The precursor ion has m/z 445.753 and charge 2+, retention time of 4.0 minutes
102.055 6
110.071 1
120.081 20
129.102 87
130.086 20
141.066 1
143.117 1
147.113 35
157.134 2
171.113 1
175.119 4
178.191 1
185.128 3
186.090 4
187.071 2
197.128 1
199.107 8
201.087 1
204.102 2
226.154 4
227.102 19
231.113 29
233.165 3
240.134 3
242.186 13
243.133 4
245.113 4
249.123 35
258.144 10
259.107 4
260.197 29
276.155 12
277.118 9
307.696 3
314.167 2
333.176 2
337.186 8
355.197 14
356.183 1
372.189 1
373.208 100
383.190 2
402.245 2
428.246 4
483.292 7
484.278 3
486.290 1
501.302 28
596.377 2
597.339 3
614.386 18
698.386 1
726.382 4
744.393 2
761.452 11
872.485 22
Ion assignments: y1 +K (147.113) | y2 +E (276.155) | y3 +P (373.208) | y4 +K (501.302) | y5 +L (614.386) | y5²⁺ (307.696) | y6 +F (761.452) | b2 +EF (277.118) | b6 (744.393) | y1-H2O (129.102) | y1-NH3 (130.086) | y2-H2O (258.144) | y3-H2O (355.197) | y3-NH3 (356.183) | y4-H2O (483.292) | y4-NH3 (484.278) | y5-H2O (596.377) | b2-H2O (259.107) | b3-H2O (372.189) | b5-H2O (597.339) | b6-H2O (726.382) | a1 (102.055) | a2 (249.123) | int(PE-CO) (199.107) | int(KP) (226.154) | int(PE) (227.102) | int(LK) (242.186) | immonium F (120.081)
Possible peptides:
- EFLKPEK, probability 99%
Calculated monoisotopic mass: 889.4909 Da
Explained intensity: 77%
Bond coverage: 6 of 6
Residues the ladder does not order: none

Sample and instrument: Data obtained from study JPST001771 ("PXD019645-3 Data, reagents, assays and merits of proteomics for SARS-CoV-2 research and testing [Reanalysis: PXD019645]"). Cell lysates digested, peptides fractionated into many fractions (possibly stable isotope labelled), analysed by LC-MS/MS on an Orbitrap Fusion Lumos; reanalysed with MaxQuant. Experimental condition: material: cells. Proteolytic enzyme: trypsin. The mass spectrometer was Orbitrap Fusion Lumos.